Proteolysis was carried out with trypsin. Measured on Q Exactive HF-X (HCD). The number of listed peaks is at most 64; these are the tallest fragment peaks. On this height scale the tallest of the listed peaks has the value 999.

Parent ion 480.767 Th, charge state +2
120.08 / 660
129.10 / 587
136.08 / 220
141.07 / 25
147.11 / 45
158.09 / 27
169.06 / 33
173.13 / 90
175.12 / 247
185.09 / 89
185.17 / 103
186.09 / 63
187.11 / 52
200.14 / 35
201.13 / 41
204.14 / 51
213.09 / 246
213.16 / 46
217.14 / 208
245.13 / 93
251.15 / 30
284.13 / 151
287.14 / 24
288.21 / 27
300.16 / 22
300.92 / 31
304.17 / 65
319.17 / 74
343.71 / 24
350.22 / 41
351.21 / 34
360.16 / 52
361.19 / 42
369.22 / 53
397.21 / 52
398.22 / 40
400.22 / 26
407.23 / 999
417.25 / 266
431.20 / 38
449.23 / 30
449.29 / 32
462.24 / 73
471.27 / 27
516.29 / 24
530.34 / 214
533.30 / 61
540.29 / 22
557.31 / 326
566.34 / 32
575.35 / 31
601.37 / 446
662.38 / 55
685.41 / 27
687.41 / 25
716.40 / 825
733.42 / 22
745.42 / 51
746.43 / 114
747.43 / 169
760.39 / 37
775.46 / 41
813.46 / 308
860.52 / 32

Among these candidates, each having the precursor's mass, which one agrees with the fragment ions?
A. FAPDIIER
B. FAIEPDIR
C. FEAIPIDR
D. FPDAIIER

FPDAIIER, candidate D.

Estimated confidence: confident, 99%
Peak assignments: 175.12 (y1), 304.17 (y2), 417.25 (y3), 530.34 (y4), 601.37 (y5), 716.40 (y6), 813.46 (y7), 407.23 (y7 2+), 245.13 (b2), 360.16 (b3), 431.20 (b4), 158.09 (y1-NH3), 287.14 (y2-NH3), 400.22 (y3-NH3), 398.22 (y7-H2O 2+), 217.14 (a2), 185.09 (int. PD-CO), 213.09 (int. PD), 284.13 (int. PDA), 300.16 (int. DAI), 397.21 (int. PDAI), 120.08 (F immonium)